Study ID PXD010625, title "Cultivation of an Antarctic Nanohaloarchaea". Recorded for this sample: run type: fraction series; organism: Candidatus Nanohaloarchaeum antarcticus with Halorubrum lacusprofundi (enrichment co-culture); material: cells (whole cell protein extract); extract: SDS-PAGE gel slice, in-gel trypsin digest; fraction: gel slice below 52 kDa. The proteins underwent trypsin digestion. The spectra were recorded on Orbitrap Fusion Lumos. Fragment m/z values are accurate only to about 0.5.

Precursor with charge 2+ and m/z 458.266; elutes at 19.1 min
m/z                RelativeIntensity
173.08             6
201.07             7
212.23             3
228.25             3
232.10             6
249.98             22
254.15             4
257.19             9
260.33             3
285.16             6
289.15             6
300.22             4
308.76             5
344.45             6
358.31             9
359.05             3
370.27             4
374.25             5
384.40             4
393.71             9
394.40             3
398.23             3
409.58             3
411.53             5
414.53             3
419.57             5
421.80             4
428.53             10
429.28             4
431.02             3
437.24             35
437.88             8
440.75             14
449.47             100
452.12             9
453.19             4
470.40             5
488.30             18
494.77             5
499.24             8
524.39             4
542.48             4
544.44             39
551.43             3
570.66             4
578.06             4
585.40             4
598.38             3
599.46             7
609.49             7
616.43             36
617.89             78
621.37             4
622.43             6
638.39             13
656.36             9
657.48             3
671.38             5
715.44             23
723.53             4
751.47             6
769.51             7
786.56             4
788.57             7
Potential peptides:
* EAVKNNLK: 99%
Modified residues: none; Bond coverage: 6 of 7; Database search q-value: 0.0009; Residues whose order the peaks leave open: L7-K8
Peak labels: 173.08 (a2); 201.07 (b2); 260.33 (y2); 300.22 (b3); 358.31 (y6++); 374.25 (y3); 393.71 (y7++); 449.47 (precursor-H2O++); 488.30 (y4); 524.39 (b5-H2O); 616.43 (y5); 638.39 (b6-H2O); 656.36 (b6); 657.48 (b6 13C); 715.44 (y6); 751.47 (b7-H2O); 786.56 (y7)